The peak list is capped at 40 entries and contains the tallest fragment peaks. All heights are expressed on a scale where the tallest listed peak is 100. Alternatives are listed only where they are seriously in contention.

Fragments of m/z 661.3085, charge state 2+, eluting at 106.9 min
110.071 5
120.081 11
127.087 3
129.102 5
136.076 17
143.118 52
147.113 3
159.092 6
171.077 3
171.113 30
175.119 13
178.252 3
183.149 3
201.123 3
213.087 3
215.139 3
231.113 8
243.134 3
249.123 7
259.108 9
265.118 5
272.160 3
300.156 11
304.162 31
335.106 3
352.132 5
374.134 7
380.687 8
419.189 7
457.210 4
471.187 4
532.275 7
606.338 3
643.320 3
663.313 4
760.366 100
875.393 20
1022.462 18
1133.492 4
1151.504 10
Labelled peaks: 120.08 -> F immonium, 143.12 -> a2, 171.11 -> b2, 175.12 -> y1, 213.09 -> int(DP), 215.14 -> int(IE-CO), 243.13 -> int(IE), 272.16 -> a3, 300.16 -> b3, 304.16 -> y2, 380.69 -> y6^2, 419.19 -> y3, 457.21 -> int(DPML), 532.28 -> y4, 663.31 -> y5, 760.37 -> y6, 875.39 -> y7, 1022.46 -> y8, 1133.49 -> y9-H2O, 1151.50 -> y9
Peptide: GIEFDPMLDER - 99%
Chemical formula: C57H88N14O20S
Theoretical neutral mass: 1320.6020 Da
Mass error: +0.3 ppm
Cleavages seen: 9 of 10
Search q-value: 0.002
Measured neutral mass: 1320.602 Da
Peptide ends: one end was not made by the enzyme
Stretches of unproven order: G1-I2

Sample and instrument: Sample source (organism): Homo sapiens. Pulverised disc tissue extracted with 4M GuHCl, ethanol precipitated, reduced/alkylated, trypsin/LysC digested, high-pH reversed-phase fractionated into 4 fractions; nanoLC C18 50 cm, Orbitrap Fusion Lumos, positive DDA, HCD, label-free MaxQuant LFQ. Sample conditions: material: intervertebral disc; extract: 4M guanidine hydrochloride extract, tryptic peptides; fraction: high pH reversed-phase fraction 2. Proteins were proteolysed with trypsin. Acquisition details: instrument Orbitrap Fusion Lumos, fragmentation HCD.